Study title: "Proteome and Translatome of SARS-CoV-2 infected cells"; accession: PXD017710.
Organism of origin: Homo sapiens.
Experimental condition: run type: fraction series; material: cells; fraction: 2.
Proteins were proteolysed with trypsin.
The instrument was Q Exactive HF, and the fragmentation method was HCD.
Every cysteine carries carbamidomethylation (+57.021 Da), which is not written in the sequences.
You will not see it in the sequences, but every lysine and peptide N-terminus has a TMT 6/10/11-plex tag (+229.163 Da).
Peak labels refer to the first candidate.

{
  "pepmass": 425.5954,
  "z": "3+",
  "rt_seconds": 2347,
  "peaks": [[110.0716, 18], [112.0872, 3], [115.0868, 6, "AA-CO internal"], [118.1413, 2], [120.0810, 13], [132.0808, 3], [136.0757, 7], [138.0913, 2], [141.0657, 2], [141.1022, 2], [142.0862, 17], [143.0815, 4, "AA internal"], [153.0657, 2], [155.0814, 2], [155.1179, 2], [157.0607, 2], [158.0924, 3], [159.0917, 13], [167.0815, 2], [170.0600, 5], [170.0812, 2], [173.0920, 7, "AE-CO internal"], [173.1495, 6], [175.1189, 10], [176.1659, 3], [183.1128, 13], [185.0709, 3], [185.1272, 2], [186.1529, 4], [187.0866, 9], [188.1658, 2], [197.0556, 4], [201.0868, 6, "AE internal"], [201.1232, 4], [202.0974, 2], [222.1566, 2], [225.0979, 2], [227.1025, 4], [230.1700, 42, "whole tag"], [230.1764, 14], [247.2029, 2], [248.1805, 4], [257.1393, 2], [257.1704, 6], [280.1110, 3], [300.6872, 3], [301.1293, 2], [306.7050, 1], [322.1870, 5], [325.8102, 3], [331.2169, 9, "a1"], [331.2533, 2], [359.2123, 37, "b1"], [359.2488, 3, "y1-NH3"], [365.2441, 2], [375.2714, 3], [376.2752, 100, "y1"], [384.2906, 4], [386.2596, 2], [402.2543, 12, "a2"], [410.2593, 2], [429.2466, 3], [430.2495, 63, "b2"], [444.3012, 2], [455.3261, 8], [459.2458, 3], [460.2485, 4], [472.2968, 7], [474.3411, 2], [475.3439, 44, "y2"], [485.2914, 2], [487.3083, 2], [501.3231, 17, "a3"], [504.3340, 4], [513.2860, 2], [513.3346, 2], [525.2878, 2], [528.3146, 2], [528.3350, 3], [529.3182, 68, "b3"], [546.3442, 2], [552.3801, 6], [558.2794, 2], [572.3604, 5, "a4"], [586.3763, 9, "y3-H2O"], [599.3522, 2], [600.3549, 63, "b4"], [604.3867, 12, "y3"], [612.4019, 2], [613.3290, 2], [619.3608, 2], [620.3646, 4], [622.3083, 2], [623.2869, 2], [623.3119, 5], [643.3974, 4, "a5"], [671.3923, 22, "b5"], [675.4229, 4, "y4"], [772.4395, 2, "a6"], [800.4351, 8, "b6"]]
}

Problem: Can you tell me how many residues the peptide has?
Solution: 8 residues.

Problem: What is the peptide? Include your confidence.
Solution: EAVAAEVK
Estimated probability: 0.99

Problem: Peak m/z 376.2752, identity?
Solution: You are looking at y1 at m/z 376.2752, which corresponds to the last residue (K), charge 1+.